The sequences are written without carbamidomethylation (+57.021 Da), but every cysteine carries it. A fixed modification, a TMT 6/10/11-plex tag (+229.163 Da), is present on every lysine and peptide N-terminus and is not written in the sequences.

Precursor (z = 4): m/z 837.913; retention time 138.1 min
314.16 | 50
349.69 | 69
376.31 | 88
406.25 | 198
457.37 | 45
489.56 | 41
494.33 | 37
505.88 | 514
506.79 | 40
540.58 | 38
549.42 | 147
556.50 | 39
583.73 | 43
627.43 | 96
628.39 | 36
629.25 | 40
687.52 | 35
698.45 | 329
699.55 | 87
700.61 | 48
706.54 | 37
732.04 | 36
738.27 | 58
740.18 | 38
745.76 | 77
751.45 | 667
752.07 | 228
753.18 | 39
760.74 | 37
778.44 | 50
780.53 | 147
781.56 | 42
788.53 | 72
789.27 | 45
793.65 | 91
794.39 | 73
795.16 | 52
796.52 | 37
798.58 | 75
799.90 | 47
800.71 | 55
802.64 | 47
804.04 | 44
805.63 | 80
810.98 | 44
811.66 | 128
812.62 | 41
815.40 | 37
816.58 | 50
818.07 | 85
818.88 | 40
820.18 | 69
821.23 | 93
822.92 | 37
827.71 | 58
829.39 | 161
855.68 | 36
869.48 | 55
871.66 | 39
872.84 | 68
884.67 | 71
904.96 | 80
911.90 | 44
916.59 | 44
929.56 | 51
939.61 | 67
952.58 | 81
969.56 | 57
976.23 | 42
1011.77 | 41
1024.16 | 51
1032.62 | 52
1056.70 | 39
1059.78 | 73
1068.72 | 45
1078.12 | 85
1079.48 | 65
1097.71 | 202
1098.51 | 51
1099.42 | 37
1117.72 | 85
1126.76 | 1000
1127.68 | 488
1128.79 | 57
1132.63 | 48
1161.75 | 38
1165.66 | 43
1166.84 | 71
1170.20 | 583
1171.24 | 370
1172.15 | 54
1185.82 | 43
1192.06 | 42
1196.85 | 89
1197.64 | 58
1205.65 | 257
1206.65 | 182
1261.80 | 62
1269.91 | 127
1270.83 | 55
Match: VQVAALQASPPLDQDDRAFEVMDEFDGR, very strong
Modifications: only the fixed ones
Elemental formula: C142[13C]4H227N38[15N]O49S
Calculated mass: 3347.6295 Da
Organism: Homo sapiens
Precursor neutral mass: 3347.623 Da
Annotated peaks: {"y4": 494.33, "y6": 738.27, "y7": 869.48, "y18++": 1078.12, "y19+++": 751.45, "y20++": 1170.20, "y20+++": 780.53, "y21++": 1205.65, "y22++": 1269.91, "b2": 457.37, "b3": 556.50, "b4": 627.43, "b5": 698.45, "b6": 811.66, "b7": 939.61, "b8++": 505.88, "b9": 1097.71, "y9-H2O": 1079.48, "y9++ or b9++": 549.42, "b19-H2O++ or y19-H2O++": 1117.72, "b19++ or y19++": 1126.76, "b4 13C": 628.39, "b5 13C": 699.55, "b6 13C": 812.62}

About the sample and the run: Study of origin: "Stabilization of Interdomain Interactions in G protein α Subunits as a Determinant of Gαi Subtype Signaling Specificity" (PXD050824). The sample material stems from Homo sapiens. Proteolysis was carried out with trypsin. Peptides were fragmented with CID and the spectra were recorded on Orbitrap Fusion. Fragments were measured at unit resolution, so match them within 0.5 m/z.